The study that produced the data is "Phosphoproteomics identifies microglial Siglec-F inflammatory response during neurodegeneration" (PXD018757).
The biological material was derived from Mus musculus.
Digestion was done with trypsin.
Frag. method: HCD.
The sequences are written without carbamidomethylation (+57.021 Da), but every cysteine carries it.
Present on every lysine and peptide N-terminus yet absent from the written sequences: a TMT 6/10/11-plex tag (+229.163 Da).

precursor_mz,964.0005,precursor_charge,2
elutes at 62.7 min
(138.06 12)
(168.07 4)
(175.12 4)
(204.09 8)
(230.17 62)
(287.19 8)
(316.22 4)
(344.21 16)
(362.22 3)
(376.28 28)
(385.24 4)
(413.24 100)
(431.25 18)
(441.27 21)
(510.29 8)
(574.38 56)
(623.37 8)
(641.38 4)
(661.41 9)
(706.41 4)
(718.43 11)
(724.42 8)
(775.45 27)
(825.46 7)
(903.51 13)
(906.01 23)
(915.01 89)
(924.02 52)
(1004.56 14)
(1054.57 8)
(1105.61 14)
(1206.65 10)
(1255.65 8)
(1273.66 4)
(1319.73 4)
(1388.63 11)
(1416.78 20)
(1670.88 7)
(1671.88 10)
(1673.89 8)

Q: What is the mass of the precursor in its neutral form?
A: Mass (neutral) 1925.986 Da, computed as (m/z − 1.00728) × 2.

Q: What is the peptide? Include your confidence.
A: GGS(ph)PLTTTQGGSPTK
Chance of being right: 99%

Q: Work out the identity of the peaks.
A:
413.24 → b3-H3PO4+
915.01 → precursor-H3PO4++
230.17 → tag ion
574.38 → y3+
376.28 → y1+
775.45 → y6+
1416.78 → y12+
344.21 → b2+
1004.56 → y8+
1105.61 → y9+
903.51 → y7+
718.43 → y5+
1206.65 → y10+
661.41 → y4+
287.19 → b1+
724.42 → b6-H3PO4+
510.29 → b4-H3PO4+
623.37 → b5-H3PO4+
1255.65 → b12-H3PO4+
1054.57 → b9-H3PO4+
825.46 → b7-H3PO4+
316.22 → a2+
1319.73 → y11+

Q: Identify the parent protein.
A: Catenin delta-2 (Ctnnd2, O35927), residues 262 to 276.

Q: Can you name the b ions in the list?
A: b1 and b2.

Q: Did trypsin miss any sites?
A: No.

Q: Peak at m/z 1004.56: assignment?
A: The annotation at m/z 1004.56 is y8+, which stands for the last 8 residues (TQGGSPTK), charge 1+.